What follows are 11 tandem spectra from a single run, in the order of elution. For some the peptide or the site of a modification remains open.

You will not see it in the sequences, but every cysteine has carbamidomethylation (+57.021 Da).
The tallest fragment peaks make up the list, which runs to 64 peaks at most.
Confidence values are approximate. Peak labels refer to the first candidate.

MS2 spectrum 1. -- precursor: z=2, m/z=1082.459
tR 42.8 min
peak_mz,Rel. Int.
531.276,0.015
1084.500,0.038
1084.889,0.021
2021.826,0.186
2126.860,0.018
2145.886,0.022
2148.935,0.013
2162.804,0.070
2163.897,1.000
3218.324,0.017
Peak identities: y5 (531.276); y18 (2021.826); prec (2163.897)
Likeliest peptide: AAPAEEEM(ox)DECEAALASEPK
ID confidence: low, 60%

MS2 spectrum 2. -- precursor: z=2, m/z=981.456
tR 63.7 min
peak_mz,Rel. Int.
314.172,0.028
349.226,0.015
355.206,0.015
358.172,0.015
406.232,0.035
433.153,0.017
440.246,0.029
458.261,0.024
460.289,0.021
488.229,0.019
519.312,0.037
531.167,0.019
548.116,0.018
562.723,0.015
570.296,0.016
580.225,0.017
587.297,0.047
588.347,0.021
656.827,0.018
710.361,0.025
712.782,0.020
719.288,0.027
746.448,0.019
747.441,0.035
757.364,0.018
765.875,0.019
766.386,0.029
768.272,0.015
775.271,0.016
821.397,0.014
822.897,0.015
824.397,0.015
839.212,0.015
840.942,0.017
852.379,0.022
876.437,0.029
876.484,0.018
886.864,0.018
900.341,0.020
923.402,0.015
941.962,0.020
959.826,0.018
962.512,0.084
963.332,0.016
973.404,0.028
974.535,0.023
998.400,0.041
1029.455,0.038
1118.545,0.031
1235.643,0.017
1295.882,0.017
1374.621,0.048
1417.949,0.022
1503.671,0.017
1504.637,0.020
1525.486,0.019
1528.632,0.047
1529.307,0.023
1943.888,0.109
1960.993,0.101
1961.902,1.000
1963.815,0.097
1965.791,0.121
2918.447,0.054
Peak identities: b3 (433.153); y4 (460.289); y5 (588.347); y16++ (822.897); y11 (1118.545); prec (1961.902)
Likeliest peptide: WMDNPSLDDSGVGQTALR
ID confidence: high, 90%
PTMs: none
Calculated mass: 1960.8949 Da
Cleavages seen: 5 of 17
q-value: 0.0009
Order not fixed by the main ion series: W1-M2, N4-L7, D8-G13, T15-R18

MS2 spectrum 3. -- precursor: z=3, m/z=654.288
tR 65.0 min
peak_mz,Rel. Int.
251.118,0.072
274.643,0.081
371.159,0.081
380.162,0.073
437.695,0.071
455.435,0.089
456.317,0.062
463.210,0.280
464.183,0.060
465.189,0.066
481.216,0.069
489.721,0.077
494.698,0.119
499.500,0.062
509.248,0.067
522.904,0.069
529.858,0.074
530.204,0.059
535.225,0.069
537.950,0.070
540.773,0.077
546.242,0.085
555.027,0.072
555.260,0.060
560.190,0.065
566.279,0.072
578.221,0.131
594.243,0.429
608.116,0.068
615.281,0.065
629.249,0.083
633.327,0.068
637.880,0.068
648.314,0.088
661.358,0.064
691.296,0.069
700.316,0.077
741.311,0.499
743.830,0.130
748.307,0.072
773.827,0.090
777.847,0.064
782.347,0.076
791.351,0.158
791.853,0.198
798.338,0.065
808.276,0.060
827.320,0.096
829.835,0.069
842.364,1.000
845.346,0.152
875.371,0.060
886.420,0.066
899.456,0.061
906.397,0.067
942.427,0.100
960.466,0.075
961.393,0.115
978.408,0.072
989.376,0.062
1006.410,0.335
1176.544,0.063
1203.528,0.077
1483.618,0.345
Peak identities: a2 (251.118); y5++ (371.159); b3 (380.162); y3 (463.210); PHND internal (464.183); b8-H2O++ (494.698); y4 (594.243); y5 (741.311); y12-H2O++ (782.347); y12++ (791.351); y12++ iso1 (791.853); b13++ (829.835); y6 (842.364); y14-H2O++ (906.397); a8 (978.408); b8-NH3 (989.376); b8 (1006.410); b10-NH3 (1203.528)
Likeliest peptide: MFTPHNDYITFMCQR
ID confidence: very high, 99%
PTMs: only the fixed ones
Calculated mass: 1959.8430 Da
Cleavages seen: 7 of 14
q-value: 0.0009
Order not fixed by the main ion series: M1-T3, P4-Y8, Q14-R15

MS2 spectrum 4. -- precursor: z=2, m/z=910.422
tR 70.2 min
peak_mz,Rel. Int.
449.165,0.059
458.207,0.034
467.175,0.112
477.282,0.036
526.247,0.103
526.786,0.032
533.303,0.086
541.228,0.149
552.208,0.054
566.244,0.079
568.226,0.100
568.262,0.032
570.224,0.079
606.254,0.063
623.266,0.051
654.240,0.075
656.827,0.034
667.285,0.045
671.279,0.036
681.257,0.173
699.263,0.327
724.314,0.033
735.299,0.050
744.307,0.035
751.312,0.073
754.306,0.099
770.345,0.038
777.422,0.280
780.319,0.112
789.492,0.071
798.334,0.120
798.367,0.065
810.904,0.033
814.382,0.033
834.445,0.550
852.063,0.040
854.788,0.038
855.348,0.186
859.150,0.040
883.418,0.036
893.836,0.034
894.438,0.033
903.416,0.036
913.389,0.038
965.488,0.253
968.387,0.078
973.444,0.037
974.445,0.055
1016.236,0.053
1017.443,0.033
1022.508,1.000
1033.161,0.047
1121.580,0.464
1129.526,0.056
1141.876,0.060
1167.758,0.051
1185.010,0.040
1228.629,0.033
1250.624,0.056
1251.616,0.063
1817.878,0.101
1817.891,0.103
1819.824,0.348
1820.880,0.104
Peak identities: SSYE internal (467.175); y5 (533.303); b5-H2O (552.208); b5 (570.224); b6-H2O (681.257); b6 (699.263); y7 (777.422); b7-H2O (780.319); b7 (798.334); y8 (834.445); b8 (855.348); y9 (965.488); b9-H2O (968.387); y10 (1022.508); y11 (1121.580); y12 (1250.624); y12 iso1 (1251.616); prec (1819.824)
Likeliest peptide: MTSSYEVGMGPFGSITR
ID confidence: high, 90%
PTMs: none
Calculated mass: 1818.8281 Da
Cleavages seen: 7 of 16
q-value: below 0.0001
Order not fixed by the main ion series: M1-Y5, P11-F12, G13-R17

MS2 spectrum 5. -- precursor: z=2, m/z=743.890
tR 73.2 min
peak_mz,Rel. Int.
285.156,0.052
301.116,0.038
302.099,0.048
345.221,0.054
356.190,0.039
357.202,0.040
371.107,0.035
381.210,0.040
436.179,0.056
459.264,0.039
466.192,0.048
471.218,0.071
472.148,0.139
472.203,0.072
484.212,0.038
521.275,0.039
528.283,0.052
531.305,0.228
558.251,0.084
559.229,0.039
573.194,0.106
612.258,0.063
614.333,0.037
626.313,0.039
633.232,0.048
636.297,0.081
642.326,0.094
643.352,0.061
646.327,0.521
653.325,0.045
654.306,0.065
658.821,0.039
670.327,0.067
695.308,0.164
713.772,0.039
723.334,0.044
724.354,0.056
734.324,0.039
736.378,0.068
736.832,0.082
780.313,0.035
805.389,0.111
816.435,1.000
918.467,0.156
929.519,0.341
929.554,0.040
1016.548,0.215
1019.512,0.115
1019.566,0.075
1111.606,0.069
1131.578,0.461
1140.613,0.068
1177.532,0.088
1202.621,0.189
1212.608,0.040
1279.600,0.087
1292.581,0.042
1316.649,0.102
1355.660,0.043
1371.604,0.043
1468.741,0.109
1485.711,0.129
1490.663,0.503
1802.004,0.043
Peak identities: b3 (285.156); NAD internal (301.116); y3 (345.221); b4 (356.190); b5 (471.218); y4 (531.305); b6 (558.251); y5 (646.327); b7-H2O (653.325); b7-NH3 (654.306); y12++ (658.821); b8-H2O (724.354); y7 (816.435); y8 (929.519); y9 (1016.548); y10 (1131.578); y11 (1202.621); y12 (1316.649)
Likeliest peptide: GINADSLAVDWVAR
ID confidence: very high, 99%
PTMs: none
Calculated mass: 1485.7576 Da
Cleavages seen: 9 of 13
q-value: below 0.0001
Order not fixed by the main ion series: G1-I2, A8-V9, V12-R14

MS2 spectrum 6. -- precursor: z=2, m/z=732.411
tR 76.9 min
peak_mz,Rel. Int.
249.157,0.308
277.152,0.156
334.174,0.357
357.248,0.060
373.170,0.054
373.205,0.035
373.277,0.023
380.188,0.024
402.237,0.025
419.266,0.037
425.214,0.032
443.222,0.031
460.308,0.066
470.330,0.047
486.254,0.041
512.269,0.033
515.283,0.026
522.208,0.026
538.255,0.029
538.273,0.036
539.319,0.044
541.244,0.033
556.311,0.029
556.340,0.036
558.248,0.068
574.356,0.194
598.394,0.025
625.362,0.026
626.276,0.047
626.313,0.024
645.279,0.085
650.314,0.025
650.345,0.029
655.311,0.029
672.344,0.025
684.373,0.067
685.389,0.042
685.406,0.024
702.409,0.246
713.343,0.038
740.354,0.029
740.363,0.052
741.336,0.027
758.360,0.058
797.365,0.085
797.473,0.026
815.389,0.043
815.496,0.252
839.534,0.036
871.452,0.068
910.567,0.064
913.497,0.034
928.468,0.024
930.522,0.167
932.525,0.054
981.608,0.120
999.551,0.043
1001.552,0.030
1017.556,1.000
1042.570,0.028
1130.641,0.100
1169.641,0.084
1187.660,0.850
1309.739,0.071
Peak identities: a2 (249.157); b2 (277.152); b3 (334.174); GISD internal (373.170); y3 (373.277); LQNS internal (443.222); y4 (460.308); y5-H2O (556.340); y5 (574.356); y6-NH3 (685.389); y6 (702.409); y7-H2O (797.473); y7 (815.496); y8-NH3 (913.497); y8 (930.522); y9-H2O (999.551); y9 (1017.556); y10 (1130.641); y11-H2O (1169.641); y11 (1187.660)
Likeliest peptide: YIGISDLQNSLLK
ID confidence: very high, 99%
PTMs: none
Calculated mass: 1462.8031 Da
Cleavages seen: 9 of 12
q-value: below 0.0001
Order not fixed by the main ion series: Y1-I2, L11-K13

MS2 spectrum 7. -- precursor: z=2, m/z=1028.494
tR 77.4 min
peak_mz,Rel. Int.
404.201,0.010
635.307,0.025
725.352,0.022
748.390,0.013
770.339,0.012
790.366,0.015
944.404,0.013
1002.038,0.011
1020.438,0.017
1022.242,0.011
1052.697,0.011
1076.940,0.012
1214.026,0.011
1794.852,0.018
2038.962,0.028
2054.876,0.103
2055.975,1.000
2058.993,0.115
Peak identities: b5 (635.307); b6 (748.390); y6 (790.366); prec (2055.975)
Likeliest peptide: YVDKEIEEIFYTYDTK
ID confidence: low, 60%

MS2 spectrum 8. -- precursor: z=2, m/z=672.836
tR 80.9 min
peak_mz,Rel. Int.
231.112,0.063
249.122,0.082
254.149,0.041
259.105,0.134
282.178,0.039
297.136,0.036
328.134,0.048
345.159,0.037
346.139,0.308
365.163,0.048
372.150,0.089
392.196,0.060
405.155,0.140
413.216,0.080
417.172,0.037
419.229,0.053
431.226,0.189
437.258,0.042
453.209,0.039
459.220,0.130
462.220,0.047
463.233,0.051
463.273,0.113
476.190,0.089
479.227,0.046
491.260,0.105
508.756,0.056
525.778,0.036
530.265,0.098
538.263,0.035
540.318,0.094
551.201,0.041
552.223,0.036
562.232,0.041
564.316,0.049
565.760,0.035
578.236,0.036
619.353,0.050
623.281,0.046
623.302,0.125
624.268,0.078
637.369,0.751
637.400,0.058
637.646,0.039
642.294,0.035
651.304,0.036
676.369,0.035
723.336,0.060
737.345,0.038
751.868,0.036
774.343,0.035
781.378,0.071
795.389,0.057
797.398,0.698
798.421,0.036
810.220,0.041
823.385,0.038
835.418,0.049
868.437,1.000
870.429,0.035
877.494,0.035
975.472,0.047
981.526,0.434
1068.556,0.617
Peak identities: a2 (249.122); b2-H2O (259.105); LAC internal (345.159); b3-H2O (346.139); PFF internal (392.196); CPF internal (405.155); FSLA internal (419.229); b4-H2O (459.220); y8++ (491.260); y9-H2O++ (525.778); b5-H2O (530.265); y4 (540.318); CPFF internal (552.223); y5 (637.369); y6 (797.398); y7 (868.437); y8 (981.526); y9 (1068.556)
Likeliest peptide: EFSLACPFFVK
ID confidence: very high, 99%
PTMs: only the fixed ones
Calculated mass: 1343.6584 Da
Cleavages seen: 6 of 10
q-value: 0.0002
Order not fixed by the main ion series: E1-F2, F8-K11

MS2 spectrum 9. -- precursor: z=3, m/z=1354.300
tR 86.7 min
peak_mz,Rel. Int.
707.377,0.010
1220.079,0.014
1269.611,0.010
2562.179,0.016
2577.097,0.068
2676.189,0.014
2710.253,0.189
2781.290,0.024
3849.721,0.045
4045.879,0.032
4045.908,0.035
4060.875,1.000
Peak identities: y7 (707.377); y24 (2577.097); y25 (2676.189); prec (4060.875)
Likeliest peptide: VLPACLPDKDYIVPSDTECYVTGWGETEGTGGEGFLK
ID confidence: low, 60%

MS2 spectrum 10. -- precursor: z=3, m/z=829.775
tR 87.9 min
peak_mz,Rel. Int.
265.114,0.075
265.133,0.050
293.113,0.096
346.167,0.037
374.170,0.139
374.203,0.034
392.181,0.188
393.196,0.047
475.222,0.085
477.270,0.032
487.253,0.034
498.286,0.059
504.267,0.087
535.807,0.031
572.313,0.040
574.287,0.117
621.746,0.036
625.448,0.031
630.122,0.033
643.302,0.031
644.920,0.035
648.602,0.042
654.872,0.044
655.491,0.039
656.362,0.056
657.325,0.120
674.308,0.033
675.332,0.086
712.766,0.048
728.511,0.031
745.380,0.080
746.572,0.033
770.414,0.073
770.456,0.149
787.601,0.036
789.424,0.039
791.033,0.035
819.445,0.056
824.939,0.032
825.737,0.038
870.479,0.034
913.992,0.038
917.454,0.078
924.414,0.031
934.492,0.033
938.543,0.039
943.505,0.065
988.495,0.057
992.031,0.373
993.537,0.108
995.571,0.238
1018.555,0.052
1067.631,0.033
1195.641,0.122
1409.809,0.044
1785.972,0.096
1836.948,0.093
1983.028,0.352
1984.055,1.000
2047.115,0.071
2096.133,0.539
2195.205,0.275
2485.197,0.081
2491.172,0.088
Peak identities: a2 (265.114); b2 (293.113); b3-H2O (374.170); b3 (392.181); b4-H2O (487.253); y8++ (498.286); PTFEV internal (574.287); y11++ (654.872); PTFEVT internal (675.332); y6 (770.456); y14++ (819.445); y16-H2O++ (934.492); y16++ (943.505); y17++ (992.031); y8 (995.571); y10 (1195.641); y18 (2096.133); y19 (2195.205)
Likeliest peptide: EYVLPTFEVTIEAPQPYHILK
ID confidence: high, 90%
PTMs: none
Calculated mass: 2486.3097 Da
Cleavages seen: 9 of 20
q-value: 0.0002
Order not fixed by the main ion series: E1-Y2, T6-F7, E8-T10, E12-A13, P14-Q15, P16-K21

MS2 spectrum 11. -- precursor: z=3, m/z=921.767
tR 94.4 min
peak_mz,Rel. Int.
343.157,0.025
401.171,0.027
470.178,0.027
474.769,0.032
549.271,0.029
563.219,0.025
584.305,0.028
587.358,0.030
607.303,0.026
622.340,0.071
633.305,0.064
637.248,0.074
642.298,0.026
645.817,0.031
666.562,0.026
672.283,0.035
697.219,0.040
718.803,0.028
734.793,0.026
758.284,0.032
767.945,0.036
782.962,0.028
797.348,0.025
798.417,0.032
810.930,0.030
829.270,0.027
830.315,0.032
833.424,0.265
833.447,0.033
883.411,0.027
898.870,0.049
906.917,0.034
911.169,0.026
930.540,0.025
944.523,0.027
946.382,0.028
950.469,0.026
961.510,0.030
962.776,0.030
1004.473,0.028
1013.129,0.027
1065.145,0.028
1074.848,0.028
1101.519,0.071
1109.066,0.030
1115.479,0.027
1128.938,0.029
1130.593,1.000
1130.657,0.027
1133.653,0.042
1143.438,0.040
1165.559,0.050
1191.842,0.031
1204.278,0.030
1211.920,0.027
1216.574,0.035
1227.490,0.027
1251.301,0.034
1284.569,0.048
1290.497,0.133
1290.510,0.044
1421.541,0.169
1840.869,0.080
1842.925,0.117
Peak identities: y11++ (622.340); y5 (633.305); y14++ (810.930); y7 (833.424); y10 (1130.593); b10 (1143.438); b11 (1290.497); b12 (1421.541)
Likeliest peptide: DAFTEM(ox)M(ox)GDIFMVIPSITVASYHR
ID confidence: high, 90%
PTMs: oxidation on M6 and oxidation on M7
Calculated mass: 2762.2754 Da
Cleavages seen: 7 of 23
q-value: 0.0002
Order not fixed by the main ion series: D1-I10, P15-I17, T18-V19, A20-R24

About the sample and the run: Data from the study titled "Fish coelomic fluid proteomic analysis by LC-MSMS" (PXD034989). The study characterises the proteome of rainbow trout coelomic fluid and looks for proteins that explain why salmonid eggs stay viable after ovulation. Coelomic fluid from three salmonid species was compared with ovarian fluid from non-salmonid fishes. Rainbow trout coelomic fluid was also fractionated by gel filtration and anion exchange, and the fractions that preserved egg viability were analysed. Digest: trypsin. The instrument was timsTOF Pro.